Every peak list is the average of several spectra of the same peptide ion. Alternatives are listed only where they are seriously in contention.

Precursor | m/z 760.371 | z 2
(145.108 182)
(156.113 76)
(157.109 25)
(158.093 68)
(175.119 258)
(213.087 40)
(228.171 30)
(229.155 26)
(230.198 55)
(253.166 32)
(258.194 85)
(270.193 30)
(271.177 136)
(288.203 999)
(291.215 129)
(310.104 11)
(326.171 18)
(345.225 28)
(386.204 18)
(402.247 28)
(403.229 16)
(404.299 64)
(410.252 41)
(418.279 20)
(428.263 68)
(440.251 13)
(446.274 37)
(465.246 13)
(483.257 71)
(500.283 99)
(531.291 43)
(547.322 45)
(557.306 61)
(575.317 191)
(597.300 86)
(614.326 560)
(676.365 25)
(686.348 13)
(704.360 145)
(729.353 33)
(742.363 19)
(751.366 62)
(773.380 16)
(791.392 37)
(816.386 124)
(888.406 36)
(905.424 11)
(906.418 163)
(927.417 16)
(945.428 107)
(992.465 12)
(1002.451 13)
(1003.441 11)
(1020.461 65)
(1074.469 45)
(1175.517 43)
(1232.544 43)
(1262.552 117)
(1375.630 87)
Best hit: (+144.10)-LSTEESDNPDLR
Confidence: secure
Mods: an iTRAQ 4-plex tag on the N-terminus
Chemical formula: C59[13C]3H102N17[15N]O26
Cleavages seen: 11 of 11
Fragment annotation:
(145.108 182) (tag ion)
(156.113 76) (unknown)
(157.109 25) (y1-H2O)
(158.093 68) (y1-NH3)
(175.119 258) (y1)
(213.087 40) (int(PD))
(228.171 30) (unknown)
(229.155 26) (unknown)
(230.198 55) (a1)
(253.166 32) (unknown)
(258.194 85) (b1)
(270.193 30) (y2-H2O)
(271.177 136) (y2-NH3)
(288.203 999) (y2)
(291.215 129) (unknown)
(310.104 11) (unknown)
(326.171 18) (int(PDL))
(345.225 28) (b2)
(386.204 18) (y3-NH3)
(402.247 28) (unknown)
(403.229 16) (y3)
(404.299 64) (unknown)
(410.252 41) (unknown)
(418.279 20) (a3)
(428.263 68) (b3-H2O)
(440.251 13) (unknown)
(446.274 37) (b3)
(465.246 13) (unknown)
(483.257 71) (y4-NH3)
(500.283 99) (y4)
(531.291 43) (unknown)
(547.322 45) (a4)
(557.306 61) (b4-H2O)
(575.317 191) (b4)
(597.300 86) (y5-NH3)
(614.326 560) (y5)
(676.365 25) (a5)
(686.348 13) (b5-H2O)
(704.360 145) (b5)
(729.353 33) (y6)
(742.363 19) (unknown)
(751.366 62) (precursor-H2O^2)
(773.380 16) (b6-H2O)
(791.392 37) (b6)
(816.386 124) (y7)
(888.406 36) (b7-H2O)
(905.424 11) (unknown)
(906.418 163) (b7)
(927.417 16) (y8-H2O)
(945.428 107) (y8)
(992.465 12) (a8)
(1002.451 13) (b8-H2O)
(1003.441 11) (b8-NH3)
(1020.461 65) (b8)
(1074.469 45) (y9)
(1175.517 43) (y10)
(1232.544 43) (b10)
(1262.552 117) (y11)
(1375.630 87) (unknown)

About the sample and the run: The sample was sourced from Plasmodium falciparum. Which fragmentation method? HCD.